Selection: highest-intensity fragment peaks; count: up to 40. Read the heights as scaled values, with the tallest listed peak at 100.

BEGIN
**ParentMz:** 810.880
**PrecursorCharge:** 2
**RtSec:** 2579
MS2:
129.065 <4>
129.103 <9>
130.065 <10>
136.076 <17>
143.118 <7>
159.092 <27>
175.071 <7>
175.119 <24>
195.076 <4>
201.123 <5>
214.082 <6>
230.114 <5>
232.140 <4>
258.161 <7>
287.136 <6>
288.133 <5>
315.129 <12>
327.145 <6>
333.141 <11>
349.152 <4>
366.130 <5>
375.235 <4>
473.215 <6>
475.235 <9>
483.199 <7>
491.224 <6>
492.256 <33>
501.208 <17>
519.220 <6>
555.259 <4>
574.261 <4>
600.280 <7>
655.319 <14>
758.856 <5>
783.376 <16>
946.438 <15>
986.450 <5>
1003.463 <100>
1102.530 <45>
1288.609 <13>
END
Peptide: SSGTWVGYQYPGYR
Chance of being right: 0.99
Mods: none; Chemical formula: C75H101N19O22; Theoretical neutral mass: 1619.7369 Da; Explained intensity: 79%; Bonds covered: 9 of 13; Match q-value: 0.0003; Peptide ends: one end was not made by the enzyme; Order not shown by the fragments: G3-T4, P11-Y13
Ion assignments: 136.076 imm. Y, 159.092 imm. W, 175.071 b2+, 175.119 y1+, 214.082 b3-H2O+, 288.133 int. TW, 315.129 b4-H2O+, 333.141 b4+, 349.152 int. GYQ, 475.235 y4-NH3+, 491.224 a5+, 492.256 y4+, 501.208 b5-H2O+, 519.220 b5+, 600.280 b6-H2O+, 655.319 y5+, 783.376 y6+, 946.438 y7+, 1003.463 y8+, 1102.530 y9+, 1288.609 y10+

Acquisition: The sample material stems from Homo sapiens. Conditions of this sample: material: lens fiber cells; extract: urea-insoluble fraction; lens region: outer nucleus. Protein cleavage by trypsin. The measurements used Q Exactive as the mass spectrometer and HCD for fragmentation.